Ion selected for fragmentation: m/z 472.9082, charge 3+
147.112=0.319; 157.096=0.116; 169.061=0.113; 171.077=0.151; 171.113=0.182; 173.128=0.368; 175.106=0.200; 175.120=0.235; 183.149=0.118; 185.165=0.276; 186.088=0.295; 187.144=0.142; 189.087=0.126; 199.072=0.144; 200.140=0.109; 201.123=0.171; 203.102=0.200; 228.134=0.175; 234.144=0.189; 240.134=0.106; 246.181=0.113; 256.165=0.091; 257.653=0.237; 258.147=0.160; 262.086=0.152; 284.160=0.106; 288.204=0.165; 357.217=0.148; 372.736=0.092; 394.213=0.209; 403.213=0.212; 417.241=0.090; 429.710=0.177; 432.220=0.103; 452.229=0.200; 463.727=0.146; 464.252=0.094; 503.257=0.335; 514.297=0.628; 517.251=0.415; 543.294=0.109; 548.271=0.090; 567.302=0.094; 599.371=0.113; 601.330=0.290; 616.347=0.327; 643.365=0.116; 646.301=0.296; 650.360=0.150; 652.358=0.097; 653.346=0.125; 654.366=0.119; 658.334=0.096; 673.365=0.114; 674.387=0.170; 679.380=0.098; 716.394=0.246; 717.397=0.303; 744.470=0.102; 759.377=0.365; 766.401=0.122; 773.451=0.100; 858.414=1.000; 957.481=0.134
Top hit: TTEKVPC[Carbamidomethyl]SPLER
Probability: 99%
Runners-up: none in contention
Molecular formula: C59H101N17O21S
Calculated monoisotopic mass: 1415.7079 Da
Precursor mass error: -3.6 ppm
Cleavages seen: 9 of 11
From protein: Condensin complex subunit 1 (Ncapd2, A0A9J7GFE8)
Position in protein: 751-762
Protein's organism: Cricetulus griseus
Precursor neutral mass: 1415.703 Da
Order not fixed by the main ion series: P6-C7, L10-E11
Peak assignments: 175.106 a2 | 175.120 y1 | 203.102 b2 | 257.653 y4^2 | 417.241 y3 | 429.710 y7^2 | 514.297 y4 | 543.294 y9^2 | 601.330 y5 | 658.334 y11^2 | 858.414 y7 | 957.481 y8

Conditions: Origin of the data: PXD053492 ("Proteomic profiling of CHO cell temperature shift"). Organism of origin: Cricetulus griseus. Conditions of this sample: strain: CHO-K1 (monoclonal antibody producing); material: cells; medium: SFM-II; treatment: temperature shift to 31 °C. Enzymatic digestion was performed using trypsin. Instrument and fragmentation method: Orbitrap Eclipse, HCD.